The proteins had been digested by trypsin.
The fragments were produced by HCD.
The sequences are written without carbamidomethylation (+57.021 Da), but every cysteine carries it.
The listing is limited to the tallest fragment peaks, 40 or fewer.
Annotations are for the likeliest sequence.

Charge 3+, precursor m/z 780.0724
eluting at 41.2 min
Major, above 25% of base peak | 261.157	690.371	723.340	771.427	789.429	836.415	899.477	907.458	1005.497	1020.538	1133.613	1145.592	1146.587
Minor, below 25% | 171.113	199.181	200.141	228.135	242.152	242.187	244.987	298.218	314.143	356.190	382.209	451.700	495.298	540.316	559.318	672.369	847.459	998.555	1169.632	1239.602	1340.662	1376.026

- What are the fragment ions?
  y2 +NK at 261.157; y5 +NAL at 559.318; y6 +M at 690.371; y7 +V at 789.429; y9 +SE at 1005.497; y11 +SF at 1239.602; y12 +T at 1340.662; b2 +KL at 242.187; b6 at 672.369; b7 +V at 771.427; b8 +Q at 899.477; b9 +V at 998.555

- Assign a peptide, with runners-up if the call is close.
  KLDDSIVQVTSFSEVMNALNK [0.99]

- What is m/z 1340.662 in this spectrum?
  m/z 1340.662, ion y12, the last 12 residues (TSFSEVMNALNK), charge 1+.

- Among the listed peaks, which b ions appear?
  b2, b6, b7, b8 and b9.

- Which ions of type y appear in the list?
  y2, y5, y6, y7, y9, y11 and y12.